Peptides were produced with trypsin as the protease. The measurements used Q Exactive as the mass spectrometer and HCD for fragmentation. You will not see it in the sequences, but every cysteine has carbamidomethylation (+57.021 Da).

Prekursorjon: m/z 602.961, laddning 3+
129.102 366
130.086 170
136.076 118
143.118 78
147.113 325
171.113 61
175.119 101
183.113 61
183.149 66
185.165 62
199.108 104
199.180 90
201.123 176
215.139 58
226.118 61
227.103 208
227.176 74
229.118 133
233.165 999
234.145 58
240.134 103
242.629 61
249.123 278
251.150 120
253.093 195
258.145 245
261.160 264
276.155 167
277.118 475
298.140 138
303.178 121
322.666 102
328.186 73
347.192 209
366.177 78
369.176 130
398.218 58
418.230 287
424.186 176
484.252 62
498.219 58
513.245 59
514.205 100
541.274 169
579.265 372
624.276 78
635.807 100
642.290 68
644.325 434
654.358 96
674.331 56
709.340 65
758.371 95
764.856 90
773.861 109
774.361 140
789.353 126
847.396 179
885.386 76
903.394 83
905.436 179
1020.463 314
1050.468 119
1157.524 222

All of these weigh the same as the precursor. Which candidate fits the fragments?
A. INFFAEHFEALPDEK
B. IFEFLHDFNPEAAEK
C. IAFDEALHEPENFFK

B
b and y ions matched to peaks: 3 for A, 16 for B and 2 for C.

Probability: 99%
Ion assignments:
129.10	y(1)-18
130.09	y(1)-17
147.11	y(1)
199.11	int(PE-28)
227.10	int(PE)
233.17	a(2)
249.12	int(FE-28)
251.15	int(LH)
253.09	int(HD)
258.15	y(2)-18
261.16	b(2)
276.16	y(2)
277.12	int(FE)
298.14	int(PEA)
322.67	y(6)(2+)
347.19	y(3)
366.18	int(LHD)
369.18	int(PEAA)
398.22	int(FLH)
418.23	y(4)
424.19	int(FEF)
498.22	int(PEAAE)
513.25	int(FLHD)
514.21	int(HDFN)
579.27	y(10)(2+)
635.81	y(11)(2+)
644.33	y(6)
709.34	y(12)(2+)
758.37	y(7)
764.86	y(13)-18(2+)
773.86	y(13)(2+)
774.36	y(13)(2+) 13C
847.40	y(14)(2+)
905.44	y(8)
1020.46	y(9)
1157.52	y(10)